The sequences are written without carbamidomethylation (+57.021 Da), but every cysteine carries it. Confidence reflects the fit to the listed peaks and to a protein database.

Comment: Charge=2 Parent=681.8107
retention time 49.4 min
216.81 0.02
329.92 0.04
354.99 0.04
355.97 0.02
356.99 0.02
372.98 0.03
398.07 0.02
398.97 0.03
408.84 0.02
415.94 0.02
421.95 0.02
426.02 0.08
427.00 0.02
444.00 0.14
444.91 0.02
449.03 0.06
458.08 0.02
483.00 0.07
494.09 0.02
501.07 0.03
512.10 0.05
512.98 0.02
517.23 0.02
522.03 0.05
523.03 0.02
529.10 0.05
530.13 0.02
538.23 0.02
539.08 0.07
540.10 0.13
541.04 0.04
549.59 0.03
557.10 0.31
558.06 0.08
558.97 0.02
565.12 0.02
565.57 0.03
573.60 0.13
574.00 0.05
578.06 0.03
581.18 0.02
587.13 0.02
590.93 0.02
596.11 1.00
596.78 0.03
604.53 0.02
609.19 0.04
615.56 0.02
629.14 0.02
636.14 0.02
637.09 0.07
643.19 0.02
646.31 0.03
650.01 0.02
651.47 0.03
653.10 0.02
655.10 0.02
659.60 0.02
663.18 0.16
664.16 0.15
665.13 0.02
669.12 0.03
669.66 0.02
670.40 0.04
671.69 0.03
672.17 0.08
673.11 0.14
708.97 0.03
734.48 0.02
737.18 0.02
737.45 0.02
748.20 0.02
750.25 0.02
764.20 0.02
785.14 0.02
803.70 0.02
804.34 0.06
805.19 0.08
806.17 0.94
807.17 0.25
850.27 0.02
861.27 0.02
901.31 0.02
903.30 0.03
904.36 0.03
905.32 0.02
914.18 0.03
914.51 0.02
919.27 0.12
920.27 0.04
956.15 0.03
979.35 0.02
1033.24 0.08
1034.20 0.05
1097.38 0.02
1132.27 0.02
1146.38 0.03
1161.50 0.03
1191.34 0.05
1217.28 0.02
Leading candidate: SELNLPMEGGCR (prob. 99%)
Mods: only the fixed ones
Elemental formula: C54H91N17O20S2
Precursor mass error: +0.1 ppm
Share of listed intensity explained: 45%
Cleavages seen: 7 of 11
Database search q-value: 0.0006
Neutral mass: 1361.607 Da
Explained peaks:
* 329.92 = b3+
* 354.99 = y6++
* 426.02 = b4-H2O+
* 444.00 = b4+
* 444.91 = b4+ isotope
* 449.03 = y4+
* 529.10 = a5+
* 539.08 = b5-H2O+
* 540.10 = b5-NH3+
* 541.04 = b5-NH3+ isotope
* 557.10 = b5+
* 558.06 = b5+ isotope
* 573.60 = y10++
* 578.06 = y5+
* 636.14 = b6-H2O+
* 637.09 = b6-NH3+
* 806.17 = y7+
* 807.17 = y7+ isotope
* 914.18 = b8+
* 919.27 = y8+
* 920.27 = y8+ isotope
* 1033.24 = y9+
* 1034.20 = y9+ isotope
* 1146.38 = y10+

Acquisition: Sample origin: Rhizobium cf. leguminosarum. Recorded for this sample: material: whole cell lysate; treatment: sulfoquinovose. The protease here was trypsin. Tandem mass spectra were obtained on LTQ Orbitrap Elite by means of CID fragmentation. MS2 resolution: low (0.5 m/z tolerance).